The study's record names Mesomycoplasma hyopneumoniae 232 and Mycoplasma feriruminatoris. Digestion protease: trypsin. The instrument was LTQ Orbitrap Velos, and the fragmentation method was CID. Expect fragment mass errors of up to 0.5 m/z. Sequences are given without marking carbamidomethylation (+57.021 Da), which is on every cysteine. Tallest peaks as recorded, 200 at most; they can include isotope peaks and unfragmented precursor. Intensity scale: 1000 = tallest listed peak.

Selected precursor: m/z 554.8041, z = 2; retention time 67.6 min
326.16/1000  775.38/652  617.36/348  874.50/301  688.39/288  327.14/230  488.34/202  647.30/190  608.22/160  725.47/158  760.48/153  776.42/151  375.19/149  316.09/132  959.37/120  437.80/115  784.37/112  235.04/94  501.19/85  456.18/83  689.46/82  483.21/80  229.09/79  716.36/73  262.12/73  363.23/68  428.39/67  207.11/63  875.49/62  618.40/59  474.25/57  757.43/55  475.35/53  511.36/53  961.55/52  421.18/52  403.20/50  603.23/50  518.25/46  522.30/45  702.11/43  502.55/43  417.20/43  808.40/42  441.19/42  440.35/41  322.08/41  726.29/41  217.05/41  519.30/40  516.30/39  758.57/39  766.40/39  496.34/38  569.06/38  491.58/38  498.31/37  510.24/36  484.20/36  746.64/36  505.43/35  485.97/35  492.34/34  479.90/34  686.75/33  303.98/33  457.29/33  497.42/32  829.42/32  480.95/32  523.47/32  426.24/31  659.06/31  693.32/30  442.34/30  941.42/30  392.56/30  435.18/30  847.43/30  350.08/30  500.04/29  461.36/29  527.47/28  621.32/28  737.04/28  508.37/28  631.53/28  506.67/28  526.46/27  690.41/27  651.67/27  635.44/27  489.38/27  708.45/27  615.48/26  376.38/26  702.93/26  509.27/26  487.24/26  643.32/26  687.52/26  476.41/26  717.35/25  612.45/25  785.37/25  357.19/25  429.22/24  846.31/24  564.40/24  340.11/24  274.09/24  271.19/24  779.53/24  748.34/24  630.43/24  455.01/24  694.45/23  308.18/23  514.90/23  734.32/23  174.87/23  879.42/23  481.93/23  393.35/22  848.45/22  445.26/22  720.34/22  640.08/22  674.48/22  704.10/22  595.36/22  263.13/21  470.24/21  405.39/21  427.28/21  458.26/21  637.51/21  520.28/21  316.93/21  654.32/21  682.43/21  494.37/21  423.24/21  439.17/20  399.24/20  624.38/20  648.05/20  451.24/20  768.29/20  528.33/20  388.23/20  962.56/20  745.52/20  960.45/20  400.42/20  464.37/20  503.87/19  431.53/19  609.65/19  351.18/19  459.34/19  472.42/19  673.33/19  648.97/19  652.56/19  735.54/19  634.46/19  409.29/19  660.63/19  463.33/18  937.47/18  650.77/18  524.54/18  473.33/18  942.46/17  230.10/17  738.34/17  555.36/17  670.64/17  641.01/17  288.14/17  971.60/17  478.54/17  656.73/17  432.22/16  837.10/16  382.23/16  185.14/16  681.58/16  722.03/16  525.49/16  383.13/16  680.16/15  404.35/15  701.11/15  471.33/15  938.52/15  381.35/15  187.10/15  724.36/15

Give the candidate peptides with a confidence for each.
1) FSVSAEIISR | almost certain, 99%

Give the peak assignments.
  262.12 y2 +SR
  375.19 y3 +I
  488.34 y4 +I
  617.36 y5 +E
  688.39 y6 +A
  775.38 y7 +S
  874.50 y8 +V
  437.80 y8²⁺
  961.55 y9 +S
  235.04 b2 +FS
  421.18 b4 +VS
  621.32 b6 +AE
  734.32 b7 +I
  847.43 b8 +I
  757.43 y7-H2O
  217.05 b2-H2O
  316.09 b3-H2O
  403.20 b4-H2O
  474.25 b5-H2O
  603.23 b6-H2O
  716.36 b7-H2O
  829.42 b8-H2O
  207.11 a2
  376.38 y3 iso1
  404.35 b4-H2O iso1
  489.38 y4 iso1
  618.40 y5 iso1
  689.46 y6 iso1
  717.35 b7-H2O iso1
  776.42 y7 iso1
  875.49 y8 iso1
  962.56 y9 iso1